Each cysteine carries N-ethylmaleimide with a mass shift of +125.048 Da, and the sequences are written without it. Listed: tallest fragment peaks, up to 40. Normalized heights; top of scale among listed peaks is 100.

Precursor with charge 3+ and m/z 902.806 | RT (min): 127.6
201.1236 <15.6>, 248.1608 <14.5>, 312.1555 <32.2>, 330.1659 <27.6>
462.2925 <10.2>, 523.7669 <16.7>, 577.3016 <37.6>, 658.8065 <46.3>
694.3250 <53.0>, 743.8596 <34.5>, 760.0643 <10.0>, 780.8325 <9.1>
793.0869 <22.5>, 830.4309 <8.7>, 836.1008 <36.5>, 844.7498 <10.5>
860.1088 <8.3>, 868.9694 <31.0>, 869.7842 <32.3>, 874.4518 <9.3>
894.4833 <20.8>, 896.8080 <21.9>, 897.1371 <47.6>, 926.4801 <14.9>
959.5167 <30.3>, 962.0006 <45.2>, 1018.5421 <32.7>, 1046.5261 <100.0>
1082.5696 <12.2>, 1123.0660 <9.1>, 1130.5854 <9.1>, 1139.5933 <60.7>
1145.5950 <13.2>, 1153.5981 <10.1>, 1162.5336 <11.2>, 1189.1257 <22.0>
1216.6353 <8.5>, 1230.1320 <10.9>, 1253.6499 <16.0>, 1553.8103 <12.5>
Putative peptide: VTEVNQLADKLVQDGHPERDTITK
Match probability: 0.99
Could also be: none
Chemical formula: C115H192N34O41 | Bond coverage: 13 of 23 | Protein match: Spectrin alpha chain (alpha-Spec, P13395) | Location: 208-231 | Organism: Drosophila melanogaster
Peak labels:
b2	201.12
y2	248.16
b3-H2O	312.16
b3	330.17
y4	462.29
y10^2+	577.30
y21^3+	793.09
y22^3+	836.10
y15^2+	868.97
y23^3+	869.78
b16^2+	874.45
precursor-H2O^3+	896.81
precursor-NH3^3+	897.14
y16^2+	926.48
y8	959.52
y17^2+	962.00
y18^2+	1018.54
y19^2+	1082.57
b20^2+	1123.07
y20-H2O^2+	1130.59
y20^2+	1139.59
y10	1153.60
y21^2+	1189.13
b22^2+	1230.13
y22^2+	1253.65
b14	1553.81

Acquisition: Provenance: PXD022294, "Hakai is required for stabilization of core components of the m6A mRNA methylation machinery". Sample origin: Drosophila melanogaster. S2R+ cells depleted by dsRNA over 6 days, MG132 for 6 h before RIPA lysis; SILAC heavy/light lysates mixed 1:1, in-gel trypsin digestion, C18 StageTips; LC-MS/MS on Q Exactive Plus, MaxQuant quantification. Conditions of this sample: strain: S2R+; material: cells; genotype: control knockdown (lacZ dsRNA). The digest was prepared with trypsin. Measured on Q Exactive Plus (HCD).